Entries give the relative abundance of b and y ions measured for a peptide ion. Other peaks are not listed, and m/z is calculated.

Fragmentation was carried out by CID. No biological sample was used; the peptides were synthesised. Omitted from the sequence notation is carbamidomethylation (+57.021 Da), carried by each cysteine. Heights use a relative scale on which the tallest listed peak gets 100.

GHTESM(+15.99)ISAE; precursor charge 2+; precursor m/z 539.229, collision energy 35
219.098,39 <y2>
296.135,1 <b3>
306.130,46 <y3>
386.668,9 <b7^2>
419.214,27 <y4>
425.178,16 <b4>
430.184,9 <b8^2>
465.703,59 <b9^2>
510.719,7 <y9^2>
512.210,7 <b5>
566.249,1 <y5>
653.281,9 <y6>
659.245,23 <b6>
772.329,100 <b7>
782.324,3 <y7>
859.361,54 <b8>
883.371,3 <y8>
930.399,67 <b9>

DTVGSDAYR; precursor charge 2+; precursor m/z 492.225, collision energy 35
175.119,2 <y1>
217.082,14 <b2>
316.150,8 <b3>
338.182,5 <y2>
373.172,7 <b4>
384.188,32 <y7^2>
409.219,5 <y3>
434.712,3 <y8^2>
460.204,9 <b5>
524.246,12 <y4>
575.231,3 <b6>
611.278,17 <y5>
646.268,3 <b7>
668.300,100 <y6>
767.368,39 <y7>
809.331,3 <b8>

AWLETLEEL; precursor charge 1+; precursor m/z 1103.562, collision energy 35
500.250,3 <b4>
601.298,6 <b5>
604.319,2 <y5>
714.382,29 <b6>
733.361,6 <y6>
843.425,34 <b7>
846.445,8 <y7>
972.467,100 <b8>

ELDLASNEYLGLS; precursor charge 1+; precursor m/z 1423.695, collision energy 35
629.314,1 <b6>
795.388,1 <y7>
872.400,8 <b8>
882.420,3 <y8>
953.457,2 <y9>
1035.463,18 <b9>
1066.542,2 <y10>
1148.547,36 <b10>
1205.568,26 <b11>
1318.652,100 <b12>

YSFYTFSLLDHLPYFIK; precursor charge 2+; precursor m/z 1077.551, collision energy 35
398.171,4 <b3>
407.265,9 <y3>
516.779,2 <y8^2>
561.234,2 <b4>
570.329,6 <y4>
629.863,1 <y10^2>
662.282,4 <b5>
667.381,92 <y5>
673.379,2 <y11^2>
744.364,2 <b12^2>
746.914,6 <y12^2>
780.465,25 <y6>
792.890,5 <b13^2>
797.437,14 <y13^2>
809.350,5 <b6>
874.422,5 <b14^2>
878.969,19 <y14^2>
896.383,2 <b7>
917.524,51 <y7>
947.956,6 <b15^2>
952.503,34 <y15^2>
996.019,11 <y16^2>
1004.498,9 <b16^2>
1009.467,6 <b8>
1032.551,60 <y8>
1122.551,5 <b9>
1145.635,61 <y9>
1237.578,12 <b10>
1258.719,25 <y10>
1345.751,57 <y11>
1374.636,28 <b11>
1487.721,100 <b12>
1492.820,33 <y12>
1584.773,3 <b13>
1593.868,27 <y13>
1747.837,13 <b14>
1756.931,4 <y14>
1894.905,18 <b15>
1991.031,1 <y16>

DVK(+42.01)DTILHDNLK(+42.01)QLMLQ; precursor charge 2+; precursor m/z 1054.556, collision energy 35
385.208,2 <b3>
391.201,3 <y3>
482.759,1 <b8^2>
504.285,5 <y4>
597.293,3 <b10^2>
632.344,15 <y5>
641.335,1 <y10^2>
714.367,1 <b6>
738.888,2 <b12^2>
802.449,22 <y6>
802.918,2 <b13^2>
827.451,2 <b7>
859.460,84 <b14^2>
862.456,4 <y14^2>
924.980,73 <b15^2>
964.510,4 <b8>
981.522,100 <b16^2>
997.043,1 <y16^2>
1029.576,3 <y8>
1079.537,3 <b9>
1193.580,4 <b10>
1281.662,5 <y10>
1306.664,14 <b11>
1476.769,22 <b12>
1507.830,2 <y12>
1604.828,16 <b13>
1608.878,1 <y13>
1717.912,24 <b14>
1848.952,10 <b15>